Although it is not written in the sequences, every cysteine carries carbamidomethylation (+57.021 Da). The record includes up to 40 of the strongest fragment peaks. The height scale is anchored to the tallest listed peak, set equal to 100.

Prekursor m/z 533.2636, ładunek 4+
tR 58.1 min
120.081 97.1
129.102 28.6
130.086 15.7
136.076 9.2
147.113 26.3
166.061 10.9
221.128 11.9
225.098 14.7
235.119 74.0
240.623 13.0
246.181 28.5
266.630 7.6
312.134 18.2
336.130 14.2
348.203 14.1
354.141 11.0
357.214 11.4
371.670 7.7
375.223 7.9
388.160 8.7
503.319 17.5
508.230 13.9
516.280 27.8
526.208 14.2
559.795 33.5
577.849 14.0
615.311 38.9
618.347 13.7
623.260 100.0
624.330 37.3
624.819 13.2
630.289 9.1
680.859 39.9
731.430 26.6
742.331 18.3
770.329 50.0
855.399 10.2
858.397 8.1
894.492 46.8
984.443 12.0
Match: PHLCDFLESHYLDKEVK (99%)
Mods: only the fixed ones; Calculated monoisotopic mass: 2129.0252 Da; Error: +0.1 ppm; Matched intensity: 84%; Bond coverage: 14 of 16; Specificity: one end was not made by the enzyme; Order not fixed by the main ion series: P1-H2, L7-E8
Annotation: 120.081: immonium F, 129.102: y1-H2O, 130.086: y1-NH3, 136.076: immonium Y, 147.113: y1, 225.098: int SH, 235.119: b2, 246.181: y2, 312.134: b5++, 336.130: int ESH-H2O, 348.203: b3, 354.141: int ESH, 357.214: y3-H2O, 375.223: y3, 388.160: int SHY, 503.319: y4, 508.230: b4, 516.280: y8++, 526.208: int HLCD, 559.795: y9++, 615.311: y10-H2O++, 618.347: y5, 623.260: b5, 680.859: y11++, 731.430: y6, 742.331: a6, 770.329: b6, 894.492: y7

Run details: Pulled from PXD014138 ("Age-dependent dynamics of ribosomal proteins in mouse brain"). The sample originates from Mus musculus. Experimental condition: strain: CD-1 IGS. Protein cleavage by trypsin. Measurements were performed with Orbitrap Fusion as the instrument.